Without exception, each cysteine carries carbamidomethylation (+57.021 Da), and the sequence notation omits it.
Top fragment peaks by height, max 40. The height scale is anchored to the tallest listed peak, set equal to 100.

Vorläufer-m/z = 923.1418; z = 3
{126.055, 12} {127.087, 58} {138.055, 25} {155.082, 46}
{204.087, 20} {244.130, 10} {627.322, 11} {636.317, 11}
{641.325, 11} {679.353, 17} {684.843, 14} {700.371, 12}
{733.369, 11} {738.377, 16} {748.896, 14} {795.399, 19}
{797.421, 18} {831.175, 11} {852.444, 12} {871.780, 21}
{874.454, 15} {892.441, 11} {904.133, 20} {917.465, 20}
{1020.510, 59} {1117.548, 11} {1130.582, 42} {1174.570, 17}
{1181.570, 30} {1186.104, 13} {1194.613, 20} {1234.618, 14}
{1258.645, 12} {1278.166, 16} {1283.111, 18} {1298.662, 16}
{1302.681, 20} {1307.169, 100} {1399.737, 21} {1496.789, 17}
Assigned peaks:
127.087,a2
155.082,b2
244.130,y2-H2O
636.317,b13++
641.325,y6
684.843,b14++
700.371,y14++
733.369,b15++
738.377,y7
748.896,y15++
795.399,y8
797.421,y16++
871.780,y26+++
874.454,b18++
892.441,b9
904.133,y27+++
917.465,parent-NH3+++
1020.510,y10
1117.548,b11
1130.582,y23++
1174.570,b12
1186.104,y24-NH3++
1194.613,y24++
1258.645,y25++
1298.662,y26-NH3++
1302.681,y13
1307.169,y26++
1399.737,y14
1496.789,y15
Putative peptide: GPPQQGGNRPQGPPPPGKPQGPPPQGDK [99%]
Monoisotopic mass: 2766.3950 Da
Mass error: +3.1 ppm
Protein match: Basic salivary proline-rich protein 1 (PRB1, P04280)
Protein's organism: Homo sapiens
Residues the ladder does not order: G6-R9, P10-Q11, P16-K18, P19-Q20, P23-K28

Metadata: Organism: Homo sapiens. The fragmentation method was HCD.